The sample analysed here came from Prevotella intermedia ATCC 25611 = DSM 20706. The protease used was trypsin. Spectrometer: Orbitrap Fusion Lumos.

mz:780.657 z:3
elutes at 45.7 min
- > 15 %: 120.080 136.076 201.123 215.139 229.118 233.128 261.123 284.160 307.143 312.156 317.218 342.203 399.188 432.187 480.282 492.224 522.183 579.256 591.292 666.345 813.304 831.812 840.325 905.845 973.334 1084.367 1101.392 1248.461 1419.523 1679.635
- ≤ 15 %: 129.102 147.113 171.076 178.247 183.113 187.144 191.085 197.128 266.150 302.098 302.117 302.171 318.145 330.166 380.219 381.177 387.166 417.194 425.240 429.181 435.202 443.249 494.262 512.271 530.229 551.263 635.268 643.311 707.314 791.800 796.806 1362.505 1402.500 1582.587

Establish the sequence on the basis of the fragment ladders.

Precursor at m/z 780.657 and 3+, hence neutral mass 2338.949 Da.

The y ladder begins at 19.018 (water plus a proton) and is read from the C-terminus:
y1 147.113: +128.095 = K
y2 307.143: +160.030 = C(+57.02)
y3 435.202: +128.059 = Q
y4 492.224: +57.022 = G
y5 591.292: +99.068 = V
y6 813.304: +222.012 = C(+119.00)
y7 973.334: +160.030 = C(+57.02)
y8 1101.392: +128.058 = Q
y9 1248.461: +147.069 = F
y10 1362.505: +114.044 = N
y11 1419.523: +57.018 = G
y12 1582.587: +163.064 = Y
y13 1679.635: +97.048 = P
From the last y ion to the intact peptide (MH+): 660.32 = a gap (residues unknown)

Reading the b ions from the N-terminus, with a proton (1.007) as the start:
b2 229.118: +228.111 = a mass that would fit D + L/I, or E + V, or M + P
b3 342.203: +113.085 = L/I
b4 443.249: +101.046 = T

From b 443.249, y 1679.635 and the neutral mass: 218.08 = a mass that would fit A + M(+15.99), or M + S

That gives [228.111 Da]LT[218.08 Da]PYGNFQC[Carbamidomethyl]C[Cysteinyl]VGQC[Carbamidomethyl]K; these steps do not settle the rest. L stands for leucine or isoleucine, which have the same mass.

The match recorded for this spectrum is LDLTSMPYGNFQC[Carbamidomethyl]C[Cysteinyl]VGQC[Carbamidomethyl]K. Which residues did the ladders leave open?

228.111: LD, 228.111 by calculation
218.08: SM, 218.073 by calculation
The peptide's calculated mass is 2338.951 Da.

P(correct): 90%
Peak annotations:
ion	m/z
immonium F	120.080
y1-H2O+	129.102
immonium Y	136.076
y1+	147.113
internal LT-CO	187.144
internal LT-H2O	197.128
a2+	201.123
internal LT	215.139
b2+	229.118
internal PY-CO	233.128
internal PY	261.123
internal LTS-H2O	284.160
internal LTS	302.171
y2+	307.143
internal DLT-H2O	312.156
internal PYG	318.145
internal DLT	330.166
b3+	342.203
y3-H2O+	417.194
b4-H2O+	425.240
internal PYGN	432.187
y3+	435.202
b4+	443.249
y4+	492.224
b5-H2O+	512.271
internal PYGNF	579.256
y5+	591.292
b6-H2O+	643.311
internal PYGNFQ	707.314
y12++	791.800
y6+	813.304
y13-NH3++	831.812
y13++	840.325
y14++	905.845
y7+	973.334
y8-NH3+	1084.367
y8+	1101.392
y9+	1248.461
y10+	1362.505
y11-NH3+	1402.500
y11+	1419.523
y12+	1582.587
y13+	1679.635